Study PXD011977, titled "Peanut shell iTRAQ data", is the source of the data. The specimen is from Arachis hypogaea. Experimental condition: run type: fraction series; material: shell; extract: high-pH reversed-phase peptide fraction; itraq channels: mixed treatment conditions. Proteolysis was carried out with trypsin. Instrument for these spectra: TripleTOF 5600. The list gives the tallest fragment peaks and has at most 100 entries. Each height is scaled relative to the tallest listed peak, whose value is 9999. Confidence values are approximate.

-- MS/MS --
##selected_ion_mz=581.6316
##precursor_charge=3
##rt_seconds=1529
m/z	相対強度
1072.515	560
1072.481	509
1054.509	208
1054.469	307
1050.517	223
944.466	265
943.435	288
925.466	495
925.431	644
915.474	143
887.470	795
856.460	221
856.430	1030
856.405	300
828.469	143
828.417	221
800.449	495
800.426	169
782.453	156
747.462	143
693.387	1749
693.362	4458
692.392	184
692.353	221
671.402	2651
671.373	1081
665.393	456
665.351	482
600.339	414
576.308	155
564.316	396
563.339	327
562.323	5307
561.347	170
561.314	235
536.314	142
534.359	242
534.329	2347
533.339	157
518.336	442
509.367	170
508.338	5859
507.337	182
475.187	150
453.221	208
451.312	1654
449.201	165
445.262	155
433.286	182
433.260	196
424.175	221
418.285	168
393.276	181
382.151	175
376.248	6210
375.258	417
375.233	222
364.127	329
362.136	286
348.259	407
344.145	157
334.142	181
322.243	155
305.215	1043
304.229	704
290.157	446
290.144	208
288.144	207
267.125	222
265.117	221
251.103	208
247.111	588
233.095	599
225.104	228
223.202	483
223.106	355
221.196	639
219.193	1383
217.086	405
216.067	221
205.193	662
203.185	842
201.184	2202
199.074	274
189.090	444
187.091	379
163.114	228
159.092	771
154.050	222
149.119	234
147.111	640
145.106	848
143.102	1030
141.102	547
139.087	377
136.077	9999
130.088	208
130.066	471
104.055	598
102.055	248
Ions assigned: 451.312 (y1); 508.338 (y2); 671.402 (y3); 800.449 (y4); 887.470 (y5); 376.248 (b1); 562.323 (b2); 693.362 (b3); 856.430 (b4); 1072.515 (b6); 925.466 (b5-H2O); 1054.509 (b6-H2O); 348.259 (a1); 534.329 (a2); 223.106 (int. YS-CO); 251.103 (int. YS); 102.055 (E immonium); 104.055 (M immonium); 136.077 (Y immonium); 159.092 (W immonium)
Proposed peptide: [iTRAQ8plex]-AWMYSEYGK[iTRAQ8plex]
Probability: 99%
Monoisotopic mass: 1741.8959 Da | Precursor error: -13.1 ppm | Intensity explained: 58% | Cleavages seen: 8 of 8 | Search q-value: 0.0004 | Protein: Enoyl reductase (ER) domain-containing protein (Ahy_B06g085054, A0A444YTE4) | Protein positions: 11-19 | Precursor neutral mass: 1741.873 Da | Residues whose order the peaks leave open: none